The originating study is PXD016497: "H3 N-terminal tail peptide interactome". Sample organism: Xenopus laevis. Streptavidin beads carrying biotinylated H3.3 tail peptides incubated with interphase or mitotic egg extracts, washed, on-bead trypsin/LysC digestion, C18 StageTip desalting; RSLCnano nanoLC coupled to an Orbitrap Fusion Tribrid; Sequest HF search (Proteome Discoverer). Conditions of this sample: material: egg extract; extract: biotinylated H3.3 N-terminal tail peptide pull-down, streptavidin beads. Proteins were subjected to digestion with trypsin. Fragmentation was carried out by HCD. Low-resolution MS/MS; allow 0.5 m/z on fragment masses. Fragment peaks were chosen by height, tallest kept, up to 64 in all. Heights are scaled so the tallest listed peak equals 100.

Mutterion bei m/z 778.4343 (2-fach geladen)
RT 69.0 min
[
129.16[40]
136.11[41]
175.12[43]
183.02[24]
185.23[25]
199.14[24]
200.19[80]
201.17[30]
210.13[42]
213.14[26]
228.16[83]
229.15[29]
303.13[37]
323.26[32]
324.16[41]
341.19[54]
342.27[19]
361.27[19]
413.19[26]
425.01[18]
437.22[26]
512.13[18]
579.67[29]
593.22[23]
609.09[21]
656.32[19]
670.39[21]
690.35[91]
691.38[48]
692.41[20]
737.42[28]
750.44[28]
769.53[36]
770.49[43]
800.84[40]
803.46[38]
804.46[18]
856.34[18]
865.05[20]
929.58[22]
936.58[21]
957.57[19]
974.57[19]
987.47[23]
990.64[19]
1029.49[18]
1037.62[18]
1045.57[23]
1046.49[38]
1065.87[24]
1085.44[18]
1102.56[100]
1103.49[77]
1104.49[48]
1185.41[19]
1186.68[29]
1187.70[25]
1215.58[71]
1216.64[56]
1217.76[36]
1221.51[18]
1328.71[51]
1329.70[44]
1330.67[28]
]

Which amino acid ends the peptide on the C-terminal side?
Serine (S)

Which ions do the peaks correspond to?
- y2-H2O, 175.12
- a2, 200.19
- b2-H2O, 210.13
- b2, 228.16
- b3-H2O, 323.26
- b3-NH3, 324.16
- b3, 341.19
- y4, 437.22
- y5, 593.22
- y6, 690.35
- y6 isotope, 691.38
- prec-H2O^2+, 769.53
- y7, 803.46
- y7 isotope, 804.46
- y9, 1045.57
- y10-NH3, 1085.44
- y10, 1102.56
- y10 isotope, 1103.49
- y11, 1215.58
- y11 isotope, 1216.64
- y12, 1328.71
- y12 isotope, 1329.70

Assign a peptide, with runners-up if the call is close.
QVILGNQLPRFPSS
How sure: 0.99
Could also be: -

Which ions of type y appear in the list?
y4, y5, y6, y7, y9, y10, y11 and y12.